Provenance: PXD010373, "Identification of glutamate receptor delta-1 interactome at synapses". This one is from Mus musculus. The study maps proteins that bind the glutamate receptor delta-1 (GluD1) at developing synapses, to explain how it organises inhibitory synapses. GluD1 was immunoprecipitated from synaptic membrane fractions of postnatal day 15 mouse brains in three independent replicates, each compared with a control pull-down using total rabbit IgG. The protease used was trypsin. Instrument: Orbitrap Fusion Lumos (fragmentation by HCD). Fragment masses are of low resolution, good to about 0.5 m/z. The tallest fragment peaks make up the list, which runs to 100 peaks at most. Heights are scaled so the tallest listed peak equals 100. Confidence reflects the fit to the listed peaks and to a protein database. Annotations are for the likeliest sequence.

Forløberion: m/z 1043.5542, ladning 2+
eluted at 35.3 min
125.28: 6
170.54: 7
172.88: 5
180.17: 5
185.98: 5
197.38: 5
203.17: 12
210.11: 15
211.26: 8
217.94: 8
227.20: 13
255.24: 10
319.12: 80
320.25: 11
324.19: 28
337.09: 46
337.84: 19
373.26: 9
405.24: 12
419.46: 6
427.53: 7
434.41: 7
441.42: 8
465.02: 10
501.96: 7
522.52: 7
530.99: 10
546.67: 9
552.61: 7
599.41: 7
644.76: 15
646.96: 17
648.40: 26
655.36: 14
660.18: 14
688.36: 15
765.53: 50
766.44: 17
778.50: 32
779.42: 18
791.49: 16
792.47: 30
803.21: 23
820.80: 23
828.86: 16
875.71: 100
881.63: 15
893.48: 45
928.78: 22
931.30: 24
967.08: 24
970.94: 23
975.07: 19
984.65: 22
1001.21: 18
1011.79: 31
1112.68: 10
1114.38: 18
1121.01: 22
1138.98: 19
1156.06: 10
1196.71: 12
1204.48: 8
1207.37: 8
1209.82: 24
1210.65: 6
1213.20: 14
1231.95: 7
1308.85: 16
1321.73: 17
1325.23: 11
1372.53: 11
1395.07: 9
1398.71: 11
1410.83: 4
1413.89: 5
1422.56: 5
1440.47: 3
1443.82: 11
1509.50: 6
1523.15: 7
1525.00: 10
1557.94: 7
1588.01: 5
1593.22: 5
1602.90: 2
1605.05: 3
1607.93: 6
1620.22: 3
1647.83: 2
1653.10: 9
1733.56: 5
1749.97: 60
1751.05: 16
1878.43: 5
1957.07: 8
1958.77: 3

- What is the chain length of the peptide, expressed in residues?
  Its length is 18 residues.

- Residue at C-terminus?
  Lysine (K)

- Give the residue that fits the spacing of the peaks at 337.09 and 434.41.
  Delta = 97.32; match: proline (P) (residue mass 97.05).

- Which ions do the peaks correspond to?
  319.12	b3-18
337.09	b3
434.41	b4
778.50	y6
779.42	y6 13C
875.71	y15(2+)
893.48	y7
975.07	y17(2+)
1308.85	b12
1647.83	b15
1653.10	y14
1749.97	y15
1751.05	y15 13C

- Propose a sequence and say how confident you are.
  HAQPPPLPVQKDPELYEK - 0.99

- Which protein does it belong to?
  SR-related and CTD-associated factor 8 (Scaf8, Q6DID3), residues 1219 to 1236.